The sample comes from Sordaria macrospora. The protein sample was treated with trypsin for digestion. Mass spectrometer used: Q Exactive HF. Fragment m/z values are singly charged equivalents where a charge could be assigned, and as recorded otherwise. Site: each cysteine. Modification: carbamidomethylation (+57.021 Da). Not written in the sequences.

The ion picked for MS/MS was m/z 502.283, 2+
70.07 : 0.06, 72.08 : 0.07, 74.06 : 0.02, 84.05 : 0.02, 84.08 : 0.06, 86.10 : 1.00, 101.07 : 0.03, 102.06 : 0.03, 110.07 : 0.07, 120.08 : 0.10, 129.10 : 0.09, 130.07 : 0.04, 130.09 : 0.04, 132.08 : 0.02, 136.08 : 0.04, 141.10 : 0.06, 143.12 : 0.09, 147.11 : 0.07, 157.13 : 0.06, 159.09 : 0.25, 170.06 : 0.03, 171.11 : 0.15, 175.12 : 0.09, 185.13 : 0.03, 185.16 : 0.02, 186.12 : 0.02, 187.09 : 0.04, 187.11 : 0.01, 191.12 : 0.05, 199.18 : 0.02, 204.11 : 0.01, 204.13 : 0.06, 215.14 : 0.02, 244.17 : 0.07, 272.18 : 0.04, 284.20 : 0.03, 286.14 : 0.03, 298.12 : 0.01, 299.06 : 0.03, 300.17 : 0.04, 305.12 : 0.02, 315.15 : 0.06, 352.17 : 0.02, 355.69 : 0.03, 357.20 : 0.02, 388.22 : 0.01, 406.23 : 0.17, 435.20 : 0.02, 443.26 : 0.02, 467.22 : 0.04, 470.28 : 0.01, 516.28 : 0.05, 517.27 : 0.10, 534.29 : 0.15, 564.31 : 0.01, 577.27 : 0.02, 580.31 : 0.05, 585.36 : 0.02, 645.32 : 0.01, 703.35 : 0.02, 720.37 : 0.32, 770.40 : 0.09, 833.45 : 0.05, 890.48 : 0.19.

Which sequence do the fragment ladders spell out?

Precursor m/z = 502.283, charge = 2+, neutral mass = 1002.551 Da.

y fragments, read from the C-terminus, starting with one water and one proton (19.018):
y1 147.11: +128.09 = K
y2 204.13: +57.02 = G
y4 406.23: +202.10 = possibly T + T
y5 534.29: +128.06 = Q
y6 720.37: +186.08 = W
y7 833.45: +113.08 = L/I
y8 890.48: +57.03 = G
From the last y ion to the whole peptide (MH+): 113.08 = L/I

b-ion series, N-terminus onward, starting at 1.007 (a proton):
b2 171.11: +170.10 = perhaps A + V, or G + L/I (order unknown)
b3 284.20: +113.09 = L/I
b4 470.28: +186.08 = W

That gives LGLWQ[202.10 Da]GK; these steps do not settle the rest. Any L could be I.

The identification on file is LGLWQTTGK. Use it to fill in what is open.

- TT: calculated 202.095, observed 202.10
Calculated mass 1002.550 Da; observed 1002.551 Da.

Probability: 99%
Marked peaks:
74.06  immonium T
84.05  immonium Q-NH3
84.08  immonium K-NH3
86.10  immonium L/I
101.07  immonium Q
129.10  y1-H2O
130.09  y1-NH3
143.12  a2
147.11  y1
159.09  immonium W
171.11  b2
186.12  y2-H2O
187.11  y2-NH3
204.13  y2
272.18  internal-LW-CO
284.20  b3
300.17  internal-LW
315.15  internal-WQ
352.17  y6-NH3^2
357.20  internal-GLW
388.22  y4-H2O
406.23  y4
470.28  b4
516.28  y5-H2O
517.27  y5-NH3
534.29  y5
703.35  y6-NH3
720.37  y6
833.45  y7
890.48  y8